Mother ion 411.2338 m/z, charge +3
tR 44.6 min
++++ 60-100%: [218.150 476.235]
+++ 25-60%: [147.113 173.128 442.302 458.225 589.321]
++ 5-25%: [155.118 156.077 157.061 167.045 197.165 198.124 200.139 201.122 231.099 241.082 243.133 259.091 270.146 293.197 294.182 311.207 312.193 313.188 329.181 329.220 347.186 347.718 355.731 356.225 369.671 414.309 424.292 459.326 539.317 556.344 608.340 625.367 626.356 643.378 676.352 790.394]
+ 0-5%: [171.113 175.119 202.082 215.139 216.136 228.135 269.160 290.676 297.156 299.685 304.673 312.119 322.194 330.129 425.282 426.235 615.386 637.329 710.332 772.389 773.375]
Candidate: KSLLNSLEEAK
Posterior probability: 99%
Elemental formula: C53H94N14O19
Explained intensity: 76%
Bond coverage: 8 of 10
Taxon: Mus musculus
Residues whose order the peaks leave open: K1-S2
Annotation: y4 (476.235) | y2 (218.150) | y4-H2O (458.225) | y1 (147.113) | b4 (442.302) | y5 (589.321) | b3 (329.220) | b6-H2O^2 (313.188) | y3-H2O (329.181) | b6 (643.378) | b6-NH3 (626.356) | y6 (676.352) | b5-NH3 (539.317) | b6-H2O (625.367) | b5 (556.344) | y2-NH3 (201.122) | internal-EE (259.091) | b4-H2O (424.292) | y2-H2O (200.139) | internal-LE (243.133) | b3-H2O (311.207) | internal-EE-CO (231.099) | a4 (414.309) | internal-EE-H2O (241.082) | b2-H2O (198.124) | b3-NH3 (312.193) | y7 (790.394) | b2 (216.136) | internal-LE-CO (215.139) | y7-H2O (772.389) | b6^2 (322.194) | internal-EEA-H2O (312.119) | internal-LN (228.135) | internal-NS (202.082) | y7-NH3 (773.375) | internal-EEA (330.129) | a6 (615.386)

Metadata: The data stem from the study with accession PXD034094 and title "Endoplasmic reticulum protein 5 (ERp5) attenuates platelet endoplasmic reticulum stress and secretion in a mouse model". This one is from Mus musculus. Conditions of this sample: genotype: wild type; material: platelet releasate; treatment: thrombin 0.5 U/ml; time: 5 min; sex: male. Proteins were subjected to digestion with trypsin. The instrument was Q Exactive HF, and the fragmentation method was HCD.